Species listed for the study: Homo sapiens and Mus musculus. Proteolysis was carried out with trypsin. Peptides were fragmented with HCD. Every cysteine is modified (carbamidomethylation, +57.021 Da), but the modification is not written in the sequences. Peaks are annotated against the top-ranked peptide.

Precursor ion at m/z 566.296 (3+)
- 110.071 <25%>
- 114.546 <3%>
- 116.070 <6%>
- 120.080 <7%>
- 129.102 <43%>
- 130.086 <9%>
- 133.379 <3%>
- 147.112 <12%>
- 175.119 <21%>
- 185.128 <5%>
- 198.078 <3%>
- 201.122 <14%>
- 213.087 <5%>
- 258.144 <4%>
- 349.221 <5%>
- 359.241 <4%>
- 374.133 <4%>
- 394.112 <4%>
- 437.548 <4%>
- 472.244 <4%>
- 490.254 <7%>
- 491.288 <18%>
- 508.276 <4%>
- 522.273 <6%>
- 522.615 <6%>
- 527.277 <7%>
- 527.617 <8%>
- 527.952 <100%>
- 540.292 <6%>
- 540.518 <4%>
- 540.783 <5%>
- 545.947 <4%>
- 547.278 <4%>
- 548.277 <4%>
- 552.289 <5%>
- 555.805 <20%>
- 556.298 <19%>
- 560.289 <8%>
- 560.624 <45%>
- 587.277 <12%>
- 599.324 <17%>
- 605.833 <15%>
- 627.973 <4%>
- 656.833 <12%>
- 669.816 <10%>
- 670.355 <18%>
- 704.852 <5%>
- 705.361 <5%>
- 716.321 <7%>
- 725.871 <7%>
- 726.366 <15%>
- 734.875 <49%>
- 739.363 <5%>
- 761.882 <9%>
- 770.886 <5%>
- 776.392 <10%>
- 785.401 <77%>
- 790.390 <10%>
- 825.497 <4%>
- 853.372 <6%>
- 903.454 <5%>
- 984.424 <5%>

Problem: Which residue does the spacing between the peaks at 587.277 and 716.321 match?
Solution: The residue mass of glutamate (E) is 129.043, which matches the gap of 129.044.

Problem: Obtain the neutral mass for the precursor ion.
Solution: Take the m/z, subtract 1.00728, multiply what remains by 3, and you get 1695.866 Da.

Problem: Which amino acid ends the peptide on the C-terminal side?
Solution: R = arginine.

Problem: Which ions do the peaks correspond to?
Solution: 175.119 is y1; 359.241 is y3; 491.288 is y8++; 555.805 is y9++; 656.833 is y11++; 734.875 is y12++; 527.952 is y13+++; 587.277 is b5; 716.321 is b6; 853.372 is b7; 669.816 is b11++; 726.366 is b12++; 761.882 is b13++; 725.871 is y12-H2O++; 201.122 is a2; 560.289 is prec-H2O+++; 560.624 is prec-NH3+++; 110.071 is H immonium

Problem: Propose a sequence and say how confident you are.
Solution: DLRSDEHVRTELAR
Reliability: 99%
Competing matches: n/a